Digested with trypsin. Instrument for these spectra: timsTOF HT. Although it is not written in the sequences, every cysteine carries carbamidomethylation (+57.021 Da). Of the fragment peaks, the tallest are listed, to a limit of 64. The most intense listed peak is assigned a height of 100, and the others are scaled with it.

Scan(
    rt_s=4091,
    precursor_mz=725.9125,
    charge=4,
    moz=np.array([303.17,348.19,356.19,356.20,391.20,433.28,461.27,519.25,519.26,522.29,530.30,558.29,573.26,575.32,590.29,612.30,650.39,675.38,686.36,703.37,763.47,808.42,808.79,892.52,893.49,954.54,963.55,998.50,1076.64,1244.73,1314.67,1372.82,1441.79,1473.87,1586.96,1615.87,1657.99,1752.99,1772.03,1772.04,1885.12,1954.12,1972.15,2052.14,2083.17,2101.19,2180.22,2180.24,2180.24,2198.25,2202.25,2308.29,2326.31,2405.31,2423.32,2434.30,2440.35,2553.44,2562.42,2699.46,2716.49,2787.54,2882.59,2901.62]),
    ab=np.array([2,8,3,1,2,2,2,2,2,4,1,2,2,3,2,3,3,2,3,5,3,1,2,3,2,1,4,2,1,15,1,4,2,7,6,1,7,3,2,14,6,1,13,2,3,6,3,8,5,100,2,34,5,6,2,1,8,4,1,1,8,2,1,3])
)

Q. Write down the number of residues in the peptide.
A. It contains 26 residues.

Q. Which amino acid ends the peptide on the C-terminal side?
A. Lysine, written K.

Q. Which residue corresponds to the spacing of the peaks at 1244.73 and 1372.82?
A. A residue mass of 128.09, that of lysine (K), matches the observed gap of 128.09.

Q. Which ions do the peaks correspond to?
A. y4 (522.29), y5 +K (650.39), y6 +L (763.47), y7 +E (892.52), y8 +A (963.55), y9 +L (1076.64), y11 +PA (1244.73), y12 +K (1372.82), y13 +T (1473.87), y14 +L (1586.96), y15 +A (1657.99), y16 +N (1772.03), y17 +L (1885.12), y18 +S (1972.15), y19 +E (2101.19), y20 +P (2198.25), y21 +Q (2326.31), y22 +N (2440.35), y23 +L (2553.44), y24 +Y (2716.49), y25 +A (2787.54), b3 +IAY (348.19), b4 +L (461.27), b5 +N (575.32), b6 +Q (703.37), b12 (1314.67), y18-H2O (1954.12), y19-H2O (2083.17), y20-H2O (2180.24), y21-H2O (2308.29), y22-NH3 (2423.32), y24-NH3 (2699.46), b5-NH3 (558.29), b6-NH3 (686.36), b9-H2O (998.50), a4 (433.28), a6 (675.38), int. LNQ (356.20), int. YLN (391.20), int. PESLNA (612.30)

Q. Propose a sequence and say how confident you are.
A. IAYLNQPESLNALTKPALAELKEFVK
Est. probability: 99%
Close rivals: none

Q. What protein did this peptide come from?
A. Enoyl-CoA hydratase (D1631_00790, A0A3M7TB36), residues 17 to 42; it is shared, with other genes numbering 1.

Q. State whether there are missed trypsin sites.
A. 1, C-terminal to K22.

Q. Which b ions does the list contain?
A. b3, b4, b5, b6 and b12.

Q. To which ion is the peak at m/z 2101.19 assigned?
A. m/z 2101.19 is y19: the last 19 residues (ESLNALTKPALAELKEFVK), charge 1+.